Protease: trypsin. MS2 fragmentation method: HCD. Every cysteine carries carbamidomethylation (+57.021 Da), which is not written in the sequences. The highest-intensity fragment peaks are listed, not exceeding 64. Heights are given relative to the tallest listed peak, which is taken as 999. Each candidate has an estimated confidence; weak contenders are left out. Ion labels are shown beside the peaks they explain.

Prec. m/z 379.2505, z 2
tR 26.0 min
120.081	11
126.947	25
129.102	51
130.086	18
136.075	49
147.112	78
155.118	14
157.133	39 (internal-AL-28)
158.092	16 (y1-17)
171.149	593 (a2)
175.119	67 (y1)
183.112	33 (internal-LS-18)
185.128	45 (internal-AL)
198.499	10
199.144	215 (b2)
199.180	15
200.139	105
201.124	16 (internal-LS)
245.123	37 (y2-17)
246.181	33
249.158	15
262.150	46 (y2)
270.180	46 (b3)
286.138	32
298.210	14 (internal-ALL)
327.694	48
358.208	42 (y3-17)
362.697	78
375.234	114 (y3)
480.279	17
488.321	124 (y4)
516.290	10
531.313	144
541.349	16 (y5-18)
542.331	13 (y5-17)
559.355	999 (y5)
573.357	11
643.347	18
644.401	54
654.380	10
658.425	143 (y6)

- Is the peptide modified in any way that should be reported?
  None to report.

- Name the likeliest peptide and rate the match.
  VVALLSR 99%

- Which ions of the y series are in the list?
  y1, y2, y3, y4, y5 and y6.

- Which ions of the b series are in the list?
  b2 and b3.

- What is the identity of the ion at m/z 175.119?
  m/z 175.119, ion y1, the last residue (R), charge 1+.

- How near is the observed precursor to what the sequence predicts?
  The error is +0.9 ppm relative to the theoretical m/z of 379.2502.